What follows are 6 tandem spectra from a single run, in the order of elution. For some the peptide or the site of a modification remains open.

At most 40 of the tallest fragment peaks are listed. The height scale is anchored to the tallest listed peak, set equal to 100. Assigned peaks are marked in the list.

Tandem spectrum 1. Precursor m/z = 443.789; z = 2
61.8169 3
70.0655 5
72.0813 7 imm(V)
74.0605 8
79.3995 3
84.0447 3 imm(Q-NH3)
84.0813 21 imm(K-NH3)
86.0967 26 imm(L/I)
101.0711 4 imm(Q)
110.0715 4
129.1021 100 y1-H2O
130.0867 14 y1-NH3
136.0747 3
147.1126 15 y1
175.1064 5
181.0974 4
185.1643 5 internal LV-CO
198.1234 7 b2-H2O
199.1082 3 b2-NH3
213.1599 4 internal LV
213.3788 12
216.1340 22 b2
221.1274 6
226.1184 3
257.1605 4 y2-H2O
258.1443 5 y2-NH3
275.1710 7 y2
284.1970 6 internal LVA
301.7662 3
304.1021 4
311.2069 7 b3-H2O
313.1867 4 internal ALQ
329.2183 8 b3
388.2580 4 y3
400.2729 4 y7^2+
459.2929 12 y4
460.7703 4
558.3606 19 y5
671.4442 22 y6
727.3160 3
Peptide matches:
#1 SKLVALQK (very high)
Formula: C40H75N11O11
Explained intensity: 83%

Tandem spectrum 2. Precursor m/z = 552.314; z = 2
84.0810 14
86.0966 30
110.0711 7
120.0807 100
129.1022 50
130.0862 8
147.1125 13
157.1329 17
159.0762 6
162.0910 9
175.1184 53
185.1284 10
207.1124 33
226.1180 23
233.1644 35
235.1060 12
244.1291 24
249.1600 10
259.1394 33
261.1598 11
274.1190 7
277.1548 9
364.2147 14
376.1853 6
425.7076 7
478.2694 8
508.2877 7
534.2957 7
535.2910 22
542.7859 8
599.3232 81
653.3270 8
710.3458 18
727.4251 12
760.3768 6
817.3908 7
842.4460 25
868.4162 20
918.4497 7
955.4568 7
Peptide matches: no confident match

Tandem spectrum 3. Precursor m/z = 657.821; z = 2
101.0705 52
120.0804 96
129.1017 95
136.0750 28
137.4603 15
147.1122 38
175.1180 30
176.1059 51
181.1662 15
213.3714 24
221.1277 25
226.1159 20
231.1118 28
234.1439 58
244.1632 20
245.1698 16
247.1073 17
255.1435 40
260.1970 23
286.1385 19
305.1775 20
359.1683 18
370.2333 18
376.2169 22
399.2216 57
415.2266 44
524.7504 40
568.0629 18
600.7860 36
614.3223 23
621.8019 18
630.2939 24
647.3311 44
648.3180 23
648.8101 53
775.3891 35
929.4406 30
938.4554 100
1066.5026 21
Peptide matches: not identified

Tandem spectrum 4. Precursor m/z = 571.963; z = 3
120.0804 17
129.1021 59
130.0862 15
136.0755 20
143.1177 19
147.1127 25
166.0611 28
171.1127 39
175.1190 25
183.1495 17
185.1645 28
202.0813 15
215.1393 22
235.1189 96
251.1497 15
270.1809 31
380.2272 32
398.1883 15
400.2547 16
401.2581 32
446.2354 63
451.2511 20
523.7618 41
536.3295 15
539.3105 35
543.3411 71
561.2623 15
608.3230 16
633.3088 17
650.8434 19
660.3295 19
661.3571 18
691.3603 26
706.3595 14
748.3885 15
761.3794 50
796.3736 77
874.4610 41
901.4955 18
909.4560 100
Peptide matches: not identified

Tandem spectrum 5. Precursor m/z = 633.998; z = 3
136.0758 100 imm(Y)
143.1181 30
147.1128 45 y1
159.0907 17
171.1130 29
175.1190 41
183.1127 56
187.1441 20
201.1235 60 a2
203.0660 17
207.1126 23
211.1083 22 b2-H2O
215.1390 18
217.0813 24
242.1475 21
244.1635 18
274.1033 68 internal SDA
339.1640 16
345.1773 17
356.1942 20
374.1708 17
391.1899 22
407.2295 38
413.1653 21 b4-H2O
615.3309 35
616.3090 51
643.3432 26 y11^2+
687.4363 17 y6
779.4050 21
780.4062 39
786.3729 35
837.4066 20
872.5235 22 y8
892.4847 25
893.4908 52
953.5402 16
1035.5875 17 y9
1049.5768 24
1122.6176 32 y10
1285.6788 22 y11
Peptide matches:
#1 EVSDALYSYNAALDKIK (high)
Formula: C85H134N20O29
Explained intensity: 37%

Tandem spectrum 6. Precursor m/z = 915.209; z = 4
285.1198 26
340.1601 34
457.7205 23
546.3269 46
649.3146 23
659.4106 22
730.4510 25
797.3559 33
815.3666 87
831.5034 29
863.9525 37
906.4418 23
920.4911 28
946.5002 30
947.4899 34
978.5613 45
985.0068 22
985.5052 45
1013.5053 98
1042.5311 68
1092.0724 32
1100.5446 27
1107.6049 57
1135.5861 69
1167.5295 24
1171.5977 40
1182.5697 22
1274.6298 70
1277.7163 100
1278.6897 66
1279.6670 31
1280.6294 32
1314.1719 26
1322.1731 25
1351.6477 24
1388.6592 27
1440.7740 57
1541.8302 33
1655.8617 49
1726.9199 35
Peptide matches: no peptide assigned

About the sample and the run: The sample was taken from Maribacter sp. MAR_2009_72. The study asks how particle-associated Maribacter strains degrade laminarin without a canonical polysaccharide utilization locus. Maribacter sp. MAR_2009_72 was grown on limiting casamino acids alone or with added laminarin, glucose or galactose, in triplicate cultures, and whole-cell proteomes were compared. Experimental condition: strain: MAR_2009_72 (DSM 29384); material: cells; medium: HaHa_100V with 0.3 g/L casamino acids; treatment: galactose; dose: 2 g/L; time: harvest at OD600 0.25. Protein cleavage by trypsin. MS/MS on Q Exactive HF, fragmentation by HCD.